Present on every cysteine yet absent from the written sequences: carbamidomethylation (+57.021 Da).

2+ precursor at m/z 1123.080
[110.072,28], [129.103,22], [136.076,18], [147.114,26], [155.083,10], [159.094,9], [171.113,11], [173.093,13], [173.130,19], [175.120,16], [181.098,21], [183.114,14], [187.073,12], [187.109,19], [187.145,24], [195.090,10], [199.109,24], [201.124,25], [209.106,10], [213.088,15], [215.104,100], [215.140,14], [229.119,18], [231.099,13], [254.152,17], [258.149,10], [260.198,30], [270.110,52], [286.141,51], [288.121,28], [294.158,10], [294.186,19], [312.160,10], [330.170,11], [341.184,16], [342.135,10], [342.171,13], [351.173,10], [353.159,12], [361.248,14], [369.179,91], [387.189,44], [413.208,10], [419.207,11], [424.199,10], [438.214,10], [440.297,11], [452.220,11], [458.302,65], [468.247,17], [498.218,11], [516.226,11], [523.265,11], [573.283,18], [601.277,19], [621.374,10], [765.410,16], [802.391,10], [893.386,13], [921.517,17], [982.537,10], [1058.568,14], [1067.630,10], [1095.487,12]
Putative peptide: VDATVETELASAHGVSGYPTLK, probability 0.90
Modifications: none
Formula: C98H157N25O35
Calculated mass: 2244.1274 Da
Share of listed intensity explained: 74%
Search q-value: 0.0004
Order taken from the database: V1-D2, V5-A12, G14-Y18
Fragment matches: {"y1": 147.114, "y2": 260.198, "y3": 361.248, "y4": 458.302, "y9": 921.517, "y10": 1058.568, "b2": 215.104, "b3": 286.141, "b4": 387.189, "y1-H2O": 129.103, "b4-H2O": 369.179, "b5-H2O": 468.247, "a2": 187.109, "a3": 258.149, "internal-AT-H2O": 155.083, "internal-PT-CO": 171.113, "internal-AT": 173.093, "internal-TV-CO": 173.130, "internal-PT-H2O": 181.098, "internal-TV-H2O": 183.114, "internal-DA": 187.073, "internal-TL-CO": 187.145, "internal-HG": 195.090, "internal-PT": 199.109, "internal-TV": 201.124, "internal-AH": 209.106, "internal-ET-H2O": 213.088, "internal-TL": 215.140, "internal-VE": 229.119, "internal-ET": 231.099, "internal-DAT-H2O": 270.110, "internal-DAT": 288.121, "internal-HGV": 294.158, "internal-TVE": 330.170, "internal-SAHG": 353.159, "immonium H": 110.072, "immonium Y": 136.076}

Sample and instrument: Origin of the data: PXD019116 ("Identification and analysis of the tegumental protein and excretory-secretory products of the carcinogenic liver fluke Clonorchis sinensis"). Species in the dataset: Rattus norvegicus and Clonorchis sinensis. Proteins in urea lysis buffer were acetone precipitated, reduced, alkylated and trypsin digested, then desalted on Strata X SPE. NanoLC (EASY-nLC 1000, C18) coupled to an LTQ Orbitrap Elite, data-dependent top-20 HCD. Conditions of this sample: time: adult stage. Cleaved with trypsin. Acquisition instrument: LTQ Orbitrap Elite.